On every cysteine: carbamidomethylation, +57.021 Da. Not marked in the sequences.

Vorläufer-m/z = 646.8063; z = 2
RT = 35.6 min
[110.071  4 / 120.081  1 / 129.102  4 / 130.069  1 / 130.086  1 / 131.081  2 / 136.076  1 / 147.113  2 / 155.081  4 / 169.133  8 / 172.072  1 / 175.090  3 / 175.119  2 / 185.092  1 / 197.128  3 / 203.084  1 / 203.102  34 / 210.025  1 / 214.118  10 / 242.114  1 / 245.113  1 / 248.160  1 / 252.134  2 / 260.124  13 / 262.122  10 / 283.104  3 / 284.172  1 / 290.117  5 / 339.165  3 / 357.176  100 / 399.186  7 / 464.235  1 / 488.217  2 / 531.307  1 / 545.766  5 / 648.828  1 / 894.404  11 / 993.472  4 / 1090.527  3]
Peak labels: 147.11 is y1 +K; 248.16 is y2 +T; 464.24 is y4 +SE; 894.40 is y8; 993.47 is y9 +V; 1090.53 is y10 +P; 545.77 is y10++; 203.08 is b2 +MA; 129.10 is y1-H2O; 130.09 is y1-NH3; 175.09 is a2
Proposed sequence: MAPVSEDVSETK
Confidence: very likely
Measured neutral mass: 1291.598 Da

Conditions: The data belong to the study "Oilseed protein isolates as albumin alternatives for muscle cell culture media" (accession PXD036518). Conditions of this sample: organism: Brassica napus; material: rapeseed protein isolate; extract: alkaline extraction, acid precipitation, soluble at pH 7.2, ultrafiltration 3 kDa. Digestion of the proteins employed trypsin. Instrument used: Orbitrap Exploris 480. Fragmentation used: HCD.